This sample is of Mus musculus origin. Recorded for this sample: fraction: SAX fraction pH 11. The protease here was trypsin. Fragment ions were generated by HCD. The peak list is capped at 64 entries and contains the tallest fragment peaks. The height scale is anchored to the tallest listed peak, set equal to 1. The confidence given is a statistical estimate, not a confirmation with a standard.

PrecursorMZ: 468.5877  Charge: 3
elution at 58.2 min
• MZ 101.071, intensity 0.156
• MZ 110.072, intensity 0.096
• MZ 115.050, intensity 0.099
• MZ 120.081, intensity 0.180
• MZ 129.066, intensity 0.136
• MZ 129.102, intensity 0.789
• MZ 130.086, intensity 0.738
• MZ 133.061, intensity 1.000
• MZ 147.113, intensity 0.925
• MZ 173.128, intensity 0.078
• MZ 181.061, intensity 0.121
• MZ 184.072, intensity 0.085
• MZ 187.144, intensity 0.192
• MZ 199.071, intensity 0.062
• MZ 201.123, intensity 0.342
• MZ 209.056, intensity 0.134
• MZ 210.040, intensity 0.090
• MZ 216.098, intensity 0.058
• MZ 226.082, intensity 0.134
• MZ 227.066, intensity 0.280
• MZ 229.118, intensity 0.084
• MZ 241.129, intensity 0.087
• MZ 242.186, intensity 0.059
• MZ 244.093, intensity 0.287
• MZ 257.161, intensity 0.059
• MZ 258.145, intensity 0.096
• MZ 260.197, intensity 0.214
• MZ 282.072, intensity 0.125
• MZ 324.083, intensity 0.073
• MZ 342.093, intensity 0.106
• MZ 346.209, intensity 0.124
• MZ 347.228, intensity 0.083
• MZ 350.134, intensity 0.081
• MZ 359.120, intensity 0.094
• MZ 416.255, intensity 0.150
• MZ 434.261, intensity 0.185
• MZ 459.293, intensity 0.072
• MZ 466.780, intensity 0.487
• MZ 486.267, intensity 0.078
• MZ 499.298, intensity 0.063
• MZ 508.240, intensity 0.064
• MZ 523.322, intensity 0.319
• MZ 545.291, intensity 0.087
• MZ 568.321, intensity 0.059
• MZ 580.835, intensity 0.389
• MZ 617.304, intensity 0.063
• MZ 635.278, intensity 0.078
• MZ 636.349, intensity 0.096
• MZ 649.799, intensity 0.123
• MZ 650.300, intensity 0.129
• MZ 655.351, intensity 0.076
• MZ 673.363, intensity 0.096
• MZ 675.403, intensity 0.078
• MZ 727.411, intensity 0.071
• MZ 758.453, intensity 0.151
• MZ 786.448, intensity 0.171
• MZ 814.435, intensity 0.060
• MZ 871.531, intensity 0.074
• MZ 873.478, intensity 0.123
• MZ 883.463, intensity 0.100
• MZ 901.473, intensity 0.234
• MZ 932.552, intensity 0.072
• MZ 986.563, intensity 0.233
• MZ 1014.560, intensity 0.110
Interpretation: DQDITRIQSSLK
Assignment confidence: 99%
Molecular formula: C58H102N18O22
Calculated mass: 1402.7416 Da
Matched intensity: 57%
Bond coverage: 9 of 11
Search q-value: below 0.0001
Protein's organism: Mus musculus
Residues whose order the peaks leave open: D1-Q2, I7-Q8
Fragment ions: 147.11 (y1), 260.20 (y2), 347.23 (y3), 434.26 (y4), 675.40 (y6), 416.26 (y7(2+)), 932.55 (y8), 466.78 (y8(2+)), 523.32 (y9(2+)), 580.84 (y10(2+)), 244.09 (b2), 359.12 (b3), 129.10 (y1-H2O), 130.09 (y1-NH3), 242.19 (y2-H2O), 545.29 (y5-NH3), 636.35 (y11-NH3(2+)), 226.08 (b2-H2O), 227.07 (b2-NH3), 342.09 (b3-NH3), 216.10 (a2), 173.13 (int(SL-CO)), 201.12 (int(SL)), 229.12 (int(DI)), 486.27 (int(DITR)), 499.30 (int(TRIQ)), 101.07 (Imm-Q)